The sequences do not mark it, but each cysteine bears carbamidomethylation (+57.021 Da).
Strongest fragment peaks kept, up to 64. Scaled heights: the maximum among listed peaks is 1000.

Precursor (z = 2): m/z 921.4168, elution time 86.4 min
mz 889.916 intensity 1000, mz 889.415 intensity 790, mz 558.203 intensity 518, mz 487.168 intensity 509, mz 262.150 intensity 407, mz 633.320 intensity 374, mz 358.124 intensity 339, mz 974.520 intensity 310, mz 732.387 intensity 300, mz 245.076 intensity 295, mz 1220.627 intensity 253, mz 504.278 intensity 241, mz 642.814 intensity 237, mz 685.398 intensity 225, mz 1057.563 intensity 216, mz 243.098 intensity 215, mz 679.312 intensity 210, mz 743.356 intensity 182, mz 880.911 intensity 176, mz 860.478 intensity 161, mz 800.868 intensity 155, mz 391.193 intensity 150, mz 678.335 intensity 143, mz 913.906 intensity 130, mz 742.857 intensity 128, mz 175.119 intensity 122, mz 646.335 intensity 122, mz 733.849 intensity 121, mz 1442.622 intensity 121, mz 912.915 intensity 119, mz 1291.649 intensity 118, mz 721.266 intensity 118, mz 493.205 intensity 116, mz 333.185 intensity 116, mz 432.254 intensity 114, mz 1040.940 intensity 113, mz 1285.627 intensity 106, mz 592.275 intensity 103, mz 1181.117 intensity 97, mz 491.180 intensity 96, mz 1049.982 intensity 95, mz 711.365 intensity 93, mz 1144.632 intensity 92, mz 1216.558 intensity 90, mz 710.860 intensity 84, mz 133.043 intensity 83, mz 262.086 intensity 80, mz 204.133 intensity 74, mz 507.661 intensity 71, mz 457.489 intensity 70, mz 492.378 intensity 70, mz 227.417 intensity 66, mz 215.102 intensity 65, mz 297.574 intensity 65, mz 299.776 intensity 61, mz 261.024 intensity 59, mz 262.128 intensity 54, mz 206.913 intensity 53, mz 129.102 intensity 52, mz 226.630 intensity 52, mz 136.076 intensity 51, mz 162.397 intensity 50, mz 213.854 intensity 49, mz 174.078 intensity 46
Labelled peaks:
- immonium Y, 136.076
- y1, 175.119
- a2, 215.102
- b2, 243.098
- int DE, 245.076
- int M[+15.9949]N, 262.086
- y2, 262.150
- b3, 358.124
- y3, 391.193
- b4, 487.168
- y4, 504.278
- b5, 558.203
- y5, 633.320
- y10^2+, 642.814
- y11-CH4SO^2+, 646.335
- y11^2+, 678.335
- y12-CH4SO^2+, 710.860
- y12-CH4SO^2+ 13C, 711.365
- b6, 721.266
- y6, 732.387
- y12-H2O^2+, 733.849
- y12^2+, 742.857
- y12^2+ 13C, 743.356
- y7, 860.478
- parent-CH4SO^2+, 889.415
- parent-CH4SO^2+ 13C, 889.916
- y8, 974.520
- y9-CH4SO, 1057.563
- y10-CH4SO, 1220.627
Possible sequences:
1. [+27.9949]-DVDEAYM[+15.9949]NKVELESR (90%)
Molecular formula: C76H120N20O31S
Precursor error: +2.2 ppm
Share of listed intensity explained: 69%
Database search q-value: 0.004
Observed mass: 1840.819 Da

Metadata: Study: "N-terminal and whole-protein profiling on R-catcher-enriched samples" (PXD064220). The biological source of the sample is Homo sapiens. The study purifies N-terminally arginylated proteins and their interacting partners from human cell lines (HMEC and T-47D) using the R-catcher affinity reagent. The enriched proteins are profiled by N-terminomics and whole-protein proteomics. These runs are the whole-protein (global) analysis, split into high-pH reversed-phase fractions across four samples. Sample details: material: cell line lysate, R-catcher-enriched proteins; treatment: R-catcher pull-down (N-terminal arginylation binder); extract: whole-protein tryptic digest, high-pH RPLC fractionated; fraction: high-pH fraction 12. The proteins were cleaved with trypsin. Peptides were fragmented with HCD and the spectra were recorded on Q Exactive.